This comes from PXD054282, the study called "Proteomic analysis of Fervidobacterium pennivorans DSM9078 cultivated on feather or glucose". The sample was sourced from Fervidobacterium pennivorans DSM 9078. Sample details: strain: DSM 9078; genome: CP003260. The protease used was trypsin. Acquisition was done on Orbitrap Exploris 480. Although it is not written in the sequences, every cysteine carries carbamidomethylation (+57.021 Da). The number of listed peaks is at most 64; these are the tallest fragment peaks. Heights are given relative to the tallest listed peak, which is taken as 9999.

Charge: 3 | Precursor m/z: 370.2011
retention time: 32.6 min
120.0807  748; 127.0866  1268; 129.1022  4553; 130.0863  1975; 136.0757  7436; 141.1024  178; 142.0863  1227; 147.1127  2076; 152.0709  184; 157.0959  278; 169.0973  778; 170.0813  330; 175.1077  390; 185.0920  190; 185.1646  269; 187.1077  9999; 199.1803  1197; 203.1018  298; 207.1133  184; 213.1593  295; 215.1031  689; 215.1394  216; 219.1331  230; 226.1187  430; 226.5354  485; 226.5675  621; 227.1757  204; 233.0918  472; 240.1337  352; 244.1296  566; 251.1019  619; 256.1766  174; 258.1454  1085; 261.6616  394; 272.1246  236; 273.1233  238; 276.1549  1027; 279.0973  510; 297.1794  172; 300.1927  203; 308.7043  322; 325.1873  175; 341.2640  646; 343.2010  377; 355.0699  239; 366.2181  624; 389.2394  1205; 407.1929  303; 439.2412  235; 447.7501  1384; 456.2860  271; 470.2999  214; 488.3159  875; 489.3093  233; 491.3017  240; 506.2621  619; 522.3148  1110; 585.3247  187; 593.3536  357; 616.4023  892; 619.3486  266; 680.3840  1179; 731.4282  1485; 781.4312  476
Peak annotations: y1 +K = 147.1127, y2 +E = 276.1549, y3 +I = 389.2394, y5 +KV = 616.4023, y5^2+ = 308.7043, y6 +D = 731.4282, y6^2+ = 366.2181, y7^2+ +Y = 447.7501, b2 +DV = 215.1031, y1-H2O = 129.1022, y1-NH3 = 130.0863, y2-H2O = 258.1454, y4-H2O = 470.2999, y5-NH3^2+ = 300.1927, y7-NH3^2+ = 439.2412, a2 = 187.1077, VI-CO internal = 185.1646, VI internal = 213.1593, DK internal = 244.1296, YD-CO internal = 251.1019, YD internal = 279.0973, YDK internal = 407.1929, VYDK internal = 506.2621, imm Y = 136.0757
Sequence: DVYDKVIEK (firm, 99%)
Modified residues: none | Formula: C50H81N11O17 | Calculated monoisotopic mass: 1107.5812 Da | Error: +0.3 ppm | Intensity explained: 68% | Organism: Fervidobacterium pennivorans | Measured neutral mass: 1107.581 Da | Residues the ladder does not order: D1-V2, K5-V6
Looks chimeric with: LLTTSAPHLR [z=3] - b2 = 227.1757, y4 = 522.3148, y5 = 593.3536, y6 = 680.3840, y7 = 781.4312